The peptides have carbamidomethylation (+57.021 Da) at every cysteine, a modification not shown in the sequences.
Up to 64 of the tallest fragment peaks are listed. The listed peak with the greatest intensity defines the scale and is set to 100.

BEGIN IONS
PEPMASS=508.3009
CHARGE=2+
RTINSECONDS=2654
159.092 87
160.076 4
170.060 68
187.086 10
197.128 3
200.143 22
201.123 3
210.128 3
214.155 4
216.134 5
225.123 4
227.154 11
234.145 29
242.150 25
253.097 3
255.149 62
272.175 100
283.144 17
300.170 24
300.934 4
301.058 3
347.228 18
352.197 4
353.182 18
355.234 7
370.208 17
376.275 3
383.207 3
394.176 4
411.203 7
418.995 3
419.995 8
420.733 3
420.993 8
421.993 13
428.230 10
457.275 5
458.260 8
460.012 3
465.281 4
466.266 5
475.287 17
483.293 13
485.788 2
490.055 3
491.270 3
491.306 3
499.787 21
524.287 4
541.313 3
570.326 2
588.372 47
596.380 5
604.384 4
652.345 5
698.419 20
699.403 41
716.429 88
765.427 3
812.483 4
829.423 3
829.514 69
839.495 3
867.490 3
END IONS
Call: WLQLQISK (99%)
Elemental formula: C48H78N12O12 | Mass error: +1.0 ppm | Share of listed intensity explained: 68% | Bonds covered: 6 of 7 | Order not fixed by the main ion series: S7-K8
Peaks accounted for: 159.09: imm. W, 201.12: int IS, 214.16: int LQ-CO, 216.13: y2-H2O, 234.15: y2, 242.15: int LQ, 272.18: a2, 300.17: b2, 347.23: y3, 355.23: int LQL, 370.21: int QLQ, 411.20: b3-NH3, 428.23: b3, 457.28: y4-H2O, 458.26: y4-NH3, 475.29: y4, 483.29: int LQLQ, 499.79: p-NH3(2+), 524.29: b4-NH3, 541.31: b4, 588.37: y5, 652.35: b5-NH3, 698.42: y6-H2O, 699.40: y6-NH3, 716.43: y6, 765.43: b6-NH3, 812.48: y7-NH3, 829.51: y7

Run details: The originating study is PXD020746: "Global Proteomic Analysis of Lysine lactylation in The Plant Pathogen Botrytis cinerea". For digestion, trypsin was used. Note that the data were acquired on Q Exactive HF with HCD fragmentation.